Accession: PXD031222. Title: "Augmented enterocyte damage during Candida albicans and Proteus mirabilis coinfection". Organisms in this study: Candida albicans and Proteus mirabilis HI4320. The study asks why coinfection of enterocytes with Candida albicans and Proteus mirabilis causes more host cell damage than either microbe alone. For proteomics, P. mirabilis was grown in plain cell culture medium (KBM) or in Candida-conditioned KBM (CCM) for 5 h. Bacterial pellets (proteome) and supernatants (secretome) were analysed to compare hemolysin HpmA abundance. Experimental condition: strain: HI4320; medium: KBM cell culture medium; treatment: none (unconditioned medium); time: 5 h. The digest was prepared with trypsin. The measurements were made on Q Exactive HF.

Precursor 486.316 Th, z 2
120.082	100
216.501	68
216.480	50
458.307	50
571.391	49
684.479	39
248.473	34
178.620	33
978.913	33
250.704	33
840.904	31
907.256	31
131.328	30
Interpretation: SSIILLGIR
Chance of being right: 0.90
Modified residues: none; Elemental formula: C44H82N12O12; Explained intensity: 24%; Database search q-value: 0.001; Protein match: Immunoglobulin-binding regulator (ibrA, B4EVK9); Organism: Proteus mirabilis; Precursor neutral mass: 970.617 Da; Stretches of unproven order: S1-I3, L6-R9
Fragment assignments: {"458.307": "y4", "571.391": "y5", "684.479": "y6"}